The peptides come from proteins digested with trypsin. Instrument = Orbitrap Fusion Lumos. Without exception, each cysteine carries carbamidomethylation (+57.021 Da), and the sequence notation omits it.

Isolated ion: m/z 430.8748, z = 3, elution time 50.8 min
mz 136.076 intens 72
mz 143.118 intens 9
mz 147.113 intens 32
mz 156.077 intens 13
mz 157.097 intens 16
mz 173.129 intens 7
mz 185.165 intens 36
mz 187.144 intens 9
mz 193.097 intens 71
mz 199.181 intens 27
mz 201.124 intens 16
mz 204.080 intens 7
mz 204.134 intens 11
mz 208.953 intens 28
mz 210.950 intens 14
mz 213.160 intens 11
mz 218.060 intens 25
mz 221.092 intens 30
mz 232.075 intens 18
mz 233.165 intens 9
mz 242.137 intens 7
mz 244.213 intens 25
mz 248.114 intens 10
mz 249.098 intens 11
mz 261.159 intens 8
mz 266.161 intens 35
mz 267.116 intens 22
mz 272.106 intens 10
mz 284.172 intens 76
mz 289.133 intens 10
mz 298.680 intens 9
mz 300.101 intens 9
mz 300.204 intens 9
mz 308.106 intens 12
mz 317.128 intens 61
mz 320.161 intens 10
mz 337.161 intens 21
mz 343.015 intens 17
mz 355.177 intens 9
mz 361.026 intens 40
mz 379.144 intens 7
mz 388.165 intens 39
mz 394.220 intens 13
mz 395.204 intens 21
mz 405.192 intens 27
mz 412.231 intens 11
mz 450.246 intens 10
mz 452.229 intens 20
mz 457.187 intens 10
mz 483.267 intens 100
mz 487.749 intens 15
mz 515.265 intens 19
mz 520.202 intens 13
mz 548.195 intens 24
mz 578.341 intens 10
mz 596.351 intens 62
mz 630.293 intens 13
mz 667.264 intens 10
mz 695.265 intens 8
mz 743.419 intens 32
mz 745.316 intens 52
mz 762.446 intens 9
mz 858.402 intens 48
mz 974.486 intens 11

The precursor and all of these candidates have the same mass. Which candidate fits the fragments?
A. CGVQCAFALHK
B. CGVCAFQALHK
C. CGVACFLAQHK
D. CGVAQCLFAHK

C fits best. Series b and y, matched ions: 6 for A, 11 for B, 16 for C and 8 for D.

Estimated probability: 99%
Fragment assignments: 147.113 = y1; 218.060 = b2; 242.137 = y4++; 266.161 = y2-H2O; 284.172 = y2; 289.133 = a3; 298.680 = y5++; 317.128 = b3; 337.161 = internal AQH; 379.144 = internal ACF; 388.165 = b4; 394.220 = y3-H2O; 395.204 = y3-NH3; 412.231 = y3; 450.246 = internal LAQH; 452.229 = y7++; 483.267 = y4; 487.749 = y8++; 520.202 = a5; 548.195 = b5; 596.351 = y5; 667.264 = a6; 695.265 = b6; 743.419 = y6; 974.486 = y8